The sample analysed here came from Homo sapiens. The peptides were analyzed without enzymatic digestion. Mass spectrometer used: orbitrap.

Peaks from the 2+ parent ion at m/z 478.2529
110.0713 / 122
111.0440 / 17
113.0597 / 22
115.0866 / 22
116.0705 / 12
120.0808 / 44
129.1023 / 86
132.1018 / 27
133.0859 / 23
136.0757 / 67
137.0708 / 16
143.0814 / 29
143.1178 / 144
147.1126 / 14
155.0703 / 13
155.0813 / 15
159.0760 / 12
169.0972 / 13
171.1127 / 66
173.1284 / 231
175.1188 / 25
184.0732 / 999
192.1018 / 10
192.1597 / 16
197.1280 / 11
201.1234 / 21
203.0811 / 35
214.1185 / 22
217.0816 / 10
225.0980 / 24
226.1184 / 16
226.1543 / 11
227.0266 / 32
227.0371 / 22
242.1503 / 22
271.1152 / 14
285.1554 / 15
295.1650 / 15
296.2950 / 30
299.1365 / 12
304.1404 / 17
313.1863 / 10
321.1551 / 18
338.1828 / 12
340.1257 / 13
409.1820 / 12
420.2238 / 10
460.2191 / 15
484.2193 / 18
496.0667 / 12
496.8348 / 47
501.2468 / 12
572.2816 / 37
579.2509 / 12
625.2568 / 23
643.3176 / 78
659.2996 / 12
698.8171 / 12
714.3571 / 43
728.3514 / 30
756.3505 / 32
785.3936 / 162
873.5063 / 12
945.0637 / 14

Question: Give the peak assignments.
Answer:
136.0757 immonium Y
143.1178 a2+
171.1127 b2+
175.1188 y1+
214.1185 int AAA
242.1503 b3+
285.1554 int AAAA
313.1863 b4+
321.1551 y2-NH3+
338.1828 y2+
484.2193 y3-NH3+
501.2468 y3+
572.2816 y4+
643.3176 y5+
714.3571 y6+
785.3936 y7+

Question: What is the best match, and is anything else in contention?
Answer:
1. AVAAAAYYR, 99%

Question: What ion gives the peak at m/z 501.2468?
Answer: Peak at m/z 501.2468, assigned y3+: the last 3 residues (YYR), charge 1+.